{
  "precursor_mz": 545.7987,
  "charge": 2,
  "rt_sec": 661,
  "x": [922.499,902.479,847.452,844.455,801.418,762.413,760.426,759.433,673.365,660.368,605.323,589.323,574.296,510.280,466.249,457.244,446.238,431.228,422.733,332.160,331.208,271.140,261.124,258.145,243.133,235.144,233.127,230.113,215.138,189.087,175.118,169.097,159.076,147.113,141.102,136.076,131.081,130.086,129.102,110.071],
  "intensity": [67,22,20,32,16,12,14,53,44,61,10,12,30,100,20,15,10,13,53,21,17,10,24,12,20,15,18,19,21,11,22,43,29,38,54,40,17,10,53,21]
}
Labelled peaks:
y1 147.113
y5 660.368
y6 759.433
y7 922.499
y8^2 510.280
b2 169.097
b3 332.160
b4 431.228
y1-18 129.102
y1-17 130.086
y2-18 258.145
a2 141.102
int. PY-28 233.127
int. PY 261.124
int. PYVAK(+114.04) 673.365
immonium Y 136.076
Potential peptides: {"APYVAK(+114.04)AEK": "99%"}
PTMs: a diglycine remnant of ubiquitin on K6; Formula: C49H79N13O15; Monoisotopic mass: 1089.5819 Da; Precursor error: +0.9 ppm; Cleavages seen: 5 of 8; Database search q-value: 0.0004; Order not fixed by the main ion series: A5-E8

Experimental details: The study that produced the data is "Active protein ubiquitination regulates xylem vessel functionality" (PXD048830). Material from Arabidopsis thaliana was analysed. Sample conditions: material: seedling; treatment: dexamethasone (DEX); dose: 10 uM; time: 6 h; medium: Murashige and Skoog medium; extract: ubiquitin remnant (K-ε-GG) peptide immunoprecipitation. enzyme=trypsin. Precursors were fragmented using HCD; instrument: Q Exactive Plus.